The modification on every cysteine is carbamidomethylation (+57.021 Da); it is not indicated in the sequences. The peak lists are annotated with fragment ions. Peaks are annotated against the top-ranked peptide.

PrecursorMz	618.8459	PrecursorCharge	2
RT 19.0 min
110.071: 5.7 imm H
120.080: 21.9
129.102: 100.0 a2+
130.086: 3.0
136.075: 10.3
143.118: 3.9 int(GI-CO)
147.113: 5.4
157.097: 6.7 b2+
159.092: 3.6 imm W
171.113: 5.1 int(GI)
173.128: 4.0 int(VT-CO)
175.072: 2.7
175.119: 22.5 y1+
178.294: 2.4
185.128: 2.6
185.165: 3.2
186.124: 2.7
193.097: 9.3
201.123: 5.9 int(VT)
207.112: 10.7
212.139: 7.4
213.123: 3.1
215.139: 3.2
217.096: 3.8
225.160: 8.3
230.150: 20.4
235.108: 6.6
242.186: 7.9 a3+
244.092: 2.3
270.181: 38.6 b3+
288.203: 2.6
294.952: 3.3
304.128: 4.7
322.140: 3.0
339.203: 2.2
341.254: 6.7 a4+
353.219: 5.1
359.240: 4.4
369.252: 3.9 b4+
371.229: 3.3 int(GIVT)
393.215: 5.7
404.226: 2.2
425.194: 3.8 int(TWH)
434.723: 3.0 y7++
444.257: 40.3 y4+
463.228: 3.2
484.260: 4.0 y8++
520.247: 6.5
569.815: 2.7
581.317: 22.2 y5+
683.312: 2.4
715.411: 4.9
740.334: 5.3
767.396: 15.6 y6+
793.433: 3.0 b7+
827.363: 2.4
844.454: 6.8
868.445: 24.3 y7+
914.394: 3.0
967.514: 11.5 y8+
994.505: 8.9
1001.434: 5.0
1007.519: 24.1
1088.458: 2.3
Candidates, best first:
1. VGIVTWHPTAR	99%
Calculated monoisotopic mass: 1235.6775 Da
Bond coverage: 7 of 10
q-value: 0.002
Measured neutral mass: 1235.677 Da
Order not fixed by the main ion series: V1-G2, P8-A10
Likely interfering peptide: TKYENELALR (2+), giving b2+ 230.150, y2+ 288.203, y3+ 359.240, b3+ 393.215, y6+ 715.411, y7+ 844.454, y8+ 1007.519

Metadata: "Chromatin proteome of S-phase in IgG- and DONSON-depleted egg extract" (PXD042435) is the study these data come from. Sample origin: Xenopus laevis. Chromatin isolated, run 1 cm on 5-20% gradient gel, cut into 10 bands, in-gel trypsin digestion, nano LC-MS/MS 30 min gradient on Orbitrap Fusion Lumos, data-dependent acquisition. Protease: trypsin. Instrument = Orbitrap Fusion Lumos.